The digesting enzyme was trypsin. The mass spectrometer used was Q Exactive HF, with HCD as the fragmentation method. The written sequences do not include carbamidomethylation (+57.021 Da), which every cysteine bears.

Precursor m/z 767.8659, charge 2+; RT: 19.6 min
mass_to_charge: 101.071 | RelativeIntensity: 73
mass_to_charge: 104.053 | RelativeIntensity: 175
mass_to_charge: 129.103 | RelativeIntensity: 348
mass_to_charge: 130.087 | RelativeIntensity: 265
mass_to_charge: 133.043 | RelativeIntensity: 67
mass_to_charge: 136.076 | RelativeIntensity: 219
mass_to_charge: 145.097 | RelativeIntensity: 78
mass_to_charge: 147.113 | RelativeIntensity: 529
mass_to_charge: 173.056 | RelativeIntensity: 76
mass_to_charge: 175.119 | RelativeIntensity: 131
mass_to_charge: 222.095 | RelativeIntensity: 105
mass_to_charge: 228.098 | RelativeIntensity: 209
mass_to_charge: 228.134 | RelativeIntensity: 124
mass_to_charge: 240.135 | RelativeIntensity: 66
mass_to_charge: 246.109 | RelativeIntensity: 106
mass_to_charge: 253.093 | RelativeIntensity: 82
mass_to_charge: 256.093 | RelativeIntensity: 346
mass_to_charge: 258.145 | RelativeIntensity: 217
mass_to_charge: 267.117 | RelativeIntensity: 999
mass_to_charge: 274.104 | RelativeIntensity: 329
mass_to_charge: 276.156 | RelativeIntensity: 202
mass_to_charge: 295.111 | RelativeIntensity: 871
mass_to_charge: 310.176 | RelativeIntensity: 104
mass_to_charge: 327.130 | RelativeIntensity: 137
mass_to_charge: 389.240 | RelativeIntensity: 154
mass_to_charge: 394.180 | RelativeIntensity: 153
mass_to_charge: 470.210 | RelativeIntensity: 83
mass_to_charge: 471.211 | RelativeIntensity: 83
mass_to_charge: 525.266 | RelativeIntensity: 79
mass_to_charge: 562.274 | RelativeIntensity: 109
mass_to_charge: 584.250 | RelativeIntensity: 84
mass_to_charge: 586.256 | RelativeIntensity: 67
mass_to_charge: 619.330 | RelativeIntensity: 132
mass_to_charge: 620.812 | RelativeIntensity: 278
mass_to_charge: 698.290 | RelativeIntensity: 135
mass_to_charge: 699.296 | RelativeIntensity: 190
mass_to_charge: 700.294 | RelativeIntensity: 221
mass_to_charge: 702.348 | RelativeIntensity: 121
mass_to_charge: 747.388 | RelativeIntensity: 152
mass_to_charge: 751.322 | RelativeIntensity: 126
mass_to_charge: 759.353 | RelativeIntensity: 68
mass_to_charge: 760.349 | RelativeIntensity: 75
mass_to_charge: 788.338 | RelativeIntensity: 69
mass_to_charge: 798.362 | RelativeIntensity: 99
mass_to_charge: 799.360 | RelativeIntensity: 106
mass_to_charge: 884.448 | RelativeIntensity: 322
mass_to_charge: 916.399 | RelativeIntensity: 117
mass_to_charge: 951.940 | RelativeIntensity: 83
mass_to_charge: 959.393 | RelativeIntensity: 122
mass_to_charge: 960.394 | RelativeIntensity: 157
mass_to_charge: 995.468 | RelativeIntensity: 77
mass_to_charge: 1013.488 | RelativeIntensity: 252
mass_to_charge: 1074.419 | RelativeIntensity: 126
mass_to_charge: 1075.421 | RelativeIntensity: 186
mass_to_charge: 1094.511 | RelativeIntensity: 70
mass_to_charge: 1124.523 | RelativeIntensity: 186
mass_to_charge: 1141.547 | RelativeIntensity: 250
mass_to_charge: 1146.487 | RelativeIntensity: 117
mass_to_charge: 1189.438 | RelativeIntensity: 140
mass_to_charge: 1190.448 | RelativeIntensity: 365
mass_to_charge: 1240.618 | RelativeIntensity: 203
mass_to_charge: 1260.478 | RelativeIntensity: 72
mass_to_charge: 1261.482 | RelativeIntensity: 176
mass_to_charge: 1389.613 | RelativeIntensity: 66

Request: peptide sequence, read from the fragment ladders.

Since the precursor at m/z 767.8659 has charge 2+, its neutral mass is 1533.717 Da.

Reading from the C-terminal end, the y series starts at water plus a proton (19.018):
y1 147.113: +128.095 = K
y2 276.156: +129.043 = E
y3 389.240: +113.084 = L/I
y5 619.330: +230.090 = a gap that may be E + T, or M + V (this step gives no order)
y6 747.388: +128.058 = Q
y7 884.448: +137.060 = H
y8 1013.488: +129.040 = E
y9 1141.547: +128.059 = Q
y10 1240.618: +99.071 = V
Beyond the last y ion, up to the whole peptide (MH+): 294.11 = a gap that may be F + M(+15.99), or M + Y (this step gives no order)

In the b series, reading runs from the N-terminus and begins at a proton (1.007):
b2 295.111: +294.104 = a gap that may be F + M(+15.99), or M + Y (this step gives no order)
b3 394.180: +99.069 = V
b? 788.338: +394.158 = a gap, not read here
b? 916.399: +128.061 = Q
b? 1146.487: +230.088 = a gap that may be E + T (this step gives no order)
Delta mass, final b ion to full peptide (MH+ minus water): 370.23 = a gap, not read here

From these steps alone: <294.104>VQEHQ<230.088>LEK. L is written for L/I.

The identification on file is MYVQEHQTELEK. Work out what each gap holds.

MY weighs 294.104, for the gap of 294.104.
TE weighs 230.090, for the gap of 230.088.
Its calculated mass is 1533.713 Da, and the precursor gives 1533.717.

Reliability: confident
Assignments: 101.071 is Q immonium, 104.053 is M immonium, 129.103 is y1-H2O, 130.087 is y1-NH3, 136.076 is Y immonium, 147.113 is y1, 228.134 is internal VQ, 258.145 is y2-H2O, 267.117 is a2, 276.156 is y2, 295.111 is b2, 389.240 is y3, 394.180 is b3, 562.274 is y9-H2O^2, 619.330 is y5, 620.812 is y10^2, 702.348 is y11^2, 747.388 is y6, 759.353 is p-NH3^2, 760.349 is a6, 788.338 is b6, 884.448 is y7, 916.399 is b7, 1013.488 is y8, 1124.523 is y9-NH3, 1141.547 is y9, 1146.487 is b9, 1240.618 is y10